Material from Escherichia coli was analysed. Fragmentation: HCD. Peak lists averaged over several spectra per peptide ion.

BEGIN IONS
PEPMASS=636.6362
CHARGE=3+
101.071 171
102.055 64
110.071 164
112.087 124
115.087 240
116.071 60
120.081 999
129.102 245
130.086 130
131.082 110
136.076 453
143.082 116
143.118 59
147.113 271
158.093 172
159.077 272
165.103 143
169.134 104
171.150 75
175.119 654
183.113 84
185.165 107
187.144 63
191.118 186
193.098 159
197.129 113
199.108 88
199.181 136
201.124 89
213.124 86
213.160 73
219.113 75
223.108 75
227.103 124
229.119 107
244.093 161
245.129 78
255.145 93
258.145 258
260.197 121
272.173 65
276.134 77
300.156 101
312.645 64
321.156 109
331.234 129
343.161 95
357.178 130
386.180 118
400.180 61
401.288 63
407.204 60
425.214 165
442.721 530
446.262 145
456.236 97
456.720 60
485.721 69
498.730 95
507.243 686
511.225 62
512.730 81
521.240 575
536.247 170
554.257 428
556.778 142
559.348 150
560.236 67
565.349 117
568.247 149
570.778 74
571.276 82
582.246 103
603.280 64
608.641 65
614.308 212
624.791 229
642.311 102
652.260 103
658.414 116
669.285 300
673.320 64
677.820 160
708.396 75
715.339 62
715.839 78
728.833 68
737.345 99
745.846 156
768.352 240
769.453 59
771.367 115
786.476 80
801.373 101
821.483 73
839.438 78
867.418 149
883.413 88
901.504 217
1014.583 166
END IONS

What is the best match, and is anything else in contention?
AAFQPVFLEVVDESYR, carrying a potassium ion in place of a proton (+37.956 Da) at an undetermined site (prob. 0.99)

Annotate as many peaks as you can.
y1 175.12, y3 425.21, y4 554.26, y5 669.29, y6 768.35, y7 867.42, y12++ 745.85, y14++ 883.41, b2 143.08, y1-NH3 158.09, y2-NH3 321.16, y3-H2O 407.20, y4-H2O 536.25, y5-NH3 652.26, y12-NH3++ 737.35, y13-NH3++ 801.37, a2 115.09, imm. Q 101.07, imm. E 102.06, imm. R-NH3 112.09, imm. F 120.08, imm. Y 136.08

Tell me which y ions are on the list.
y1, y3, y4, y5, y6, y7, y12 and y14.

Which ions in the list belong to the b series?
b2.